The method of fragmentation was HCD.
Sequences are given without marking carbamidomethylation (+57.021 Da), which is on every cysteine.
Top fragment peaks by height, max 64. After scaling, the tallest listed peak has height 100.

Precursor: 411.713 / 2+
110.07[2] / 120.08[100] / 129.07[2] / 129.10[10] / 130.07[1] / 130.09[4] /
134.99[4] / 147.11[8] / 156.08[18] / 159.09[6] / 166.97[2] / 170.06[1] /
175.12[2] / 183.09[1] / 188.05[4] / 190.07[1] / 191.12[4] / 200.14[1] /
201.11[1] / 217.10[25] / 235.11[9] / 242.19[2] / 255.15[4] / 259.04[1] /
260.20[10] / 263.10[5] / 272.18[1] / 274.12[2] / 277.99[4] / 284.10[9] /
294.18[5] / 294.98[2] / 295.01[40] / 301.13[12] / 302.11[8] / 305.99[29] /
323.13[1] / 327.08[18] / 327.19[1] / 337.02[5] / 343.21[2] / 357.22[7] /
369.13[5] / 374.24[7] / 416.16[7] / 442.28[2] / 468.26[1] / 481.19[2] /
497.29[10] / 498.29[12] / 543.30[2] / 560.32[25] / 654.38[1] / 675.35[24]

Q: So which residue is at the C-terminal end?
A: K (lysine).

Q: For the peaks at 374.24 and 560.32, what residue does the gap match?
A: The gap comes to 186.08. The residue that fits is tryptophan (W), residue mass 186.08.

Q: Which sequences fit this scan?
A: FDWNLK, 99%

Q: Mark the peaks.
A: [(120.08, "F immonium"), (129.10, "y1-H2O"), (130.09, "y1-NH3"), (147.11, "y1"), (159.09, "W immonium"), (235.11, "a2"), (242.19, "y2-H2O"), (260.20, "y2"), (263.10, "b2"), (301.13, "int. WN"), (357.22, "y3-NH3"), (374.24, "y3"), (416.16, "int. DWN"), (543.30, "y4-NH3"), (560.32, "y4"), (675.35, "y5")]